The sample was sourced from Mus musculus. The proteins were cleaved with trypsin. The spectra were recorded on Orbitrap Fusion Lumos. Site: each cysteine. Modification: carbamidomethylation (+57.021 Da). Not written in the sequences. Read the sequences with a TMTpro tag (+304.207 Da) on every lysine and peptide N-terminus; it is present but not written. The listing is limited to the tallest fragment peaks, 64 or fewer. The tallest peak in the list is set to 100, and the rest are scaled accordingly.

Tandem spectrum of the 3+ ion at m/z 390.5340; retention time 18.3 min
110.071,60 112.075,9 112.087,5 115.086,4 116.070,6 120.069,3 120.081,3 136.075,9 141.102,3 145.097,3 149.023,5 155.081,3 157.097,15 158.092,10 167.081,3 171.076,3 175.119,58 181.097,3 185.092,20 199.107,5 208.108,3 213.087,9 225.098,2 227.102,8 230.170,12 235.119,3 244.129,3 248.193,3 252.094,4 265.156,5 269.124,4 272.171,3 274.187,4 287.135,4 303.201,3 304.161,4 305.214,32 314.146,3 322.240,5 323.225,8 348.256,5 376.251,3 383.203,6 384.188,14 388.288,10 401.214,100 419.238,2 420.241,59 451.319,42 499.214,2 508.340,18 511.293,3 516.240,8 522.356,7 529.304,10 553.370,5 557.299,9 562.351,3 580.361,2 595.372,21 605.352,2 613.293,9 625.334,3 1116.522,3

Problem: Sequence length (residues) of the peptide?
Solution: Its length is 7 residues.

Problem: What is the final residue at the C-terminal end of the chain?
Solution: Arginine [R].

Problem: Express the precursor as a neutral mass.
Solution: 1168.580 Da, calculated as (m/z − 1.00728) × 3.

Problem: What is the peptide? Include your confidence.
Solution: DHPDPER, probability 99%

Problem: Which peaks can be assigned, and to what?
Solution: imm. H (110.071) | imm. R-NH3 (112.087) | y1-NH3 (158.092) | y1 (175.119) | internal-PD-CO (185.092) | internal-PE-CO (199.107) | internal-PD (213.087) | internal-PE (227.102) | internal-HP (235.119) | y2-NH3 (287.135) | y2 (304.161) | tag ion (305.214) | y3-H2O (383.203) | y3-NH3 (384.188) | y3 (401.214) | b1 (420.241) | y4-NH3 (499.214) | y4 (516.240) | a2 (529.304) | b2 (557.299) | y5 (613.293)

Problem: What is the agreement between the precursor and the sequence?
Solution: Calc. m/z 390.5339, error +0.4 ppm.